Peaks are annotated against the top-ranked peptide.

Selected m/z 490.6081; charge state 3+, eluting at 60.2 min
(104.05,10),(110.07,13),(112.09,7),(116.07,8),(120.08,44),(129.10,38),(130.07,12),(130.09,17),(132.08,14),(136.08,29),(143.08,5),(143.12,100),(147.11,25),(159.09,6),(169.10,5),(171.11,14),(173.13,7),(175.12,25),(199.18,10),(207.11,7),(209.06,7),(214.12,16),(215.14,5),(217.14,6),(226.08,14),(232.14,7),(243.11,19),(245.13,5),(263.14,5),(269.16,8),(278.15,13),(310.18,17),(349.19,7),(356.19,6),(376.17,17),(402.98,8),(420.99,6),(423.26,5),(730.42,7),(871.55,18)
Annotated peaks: y1+ at 147.11, y2+ at 310.18, y3+ at 423.26, y6+ at 730.42, b2+ at 171.11, y1-H2O+ at 129.10, y1-NH3+ at 130.09, a2+ at 143.12, int. INQ at 356.19, Imm-H at 110.07, Imm-Y at 136.08
First choice: GINQLVDHGILYK (confidence 90%)
Modified residues: none | Molecular formula: C67H108N18O19 | Mass error: -0.9 ppm | Organism: Priestia megaterium | Residues the ladder does not order: G1-I2, N3-D7, H8-I10

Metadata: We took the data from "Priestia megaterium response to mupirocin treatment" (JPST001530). The specimen is from Priestia megaterium NBRC 15308 = ATCC 14581. Sample conditions: strain: NBRC 15308 (ATCC 14581). Digestion: trypsin. MS instrument: Q Exactive.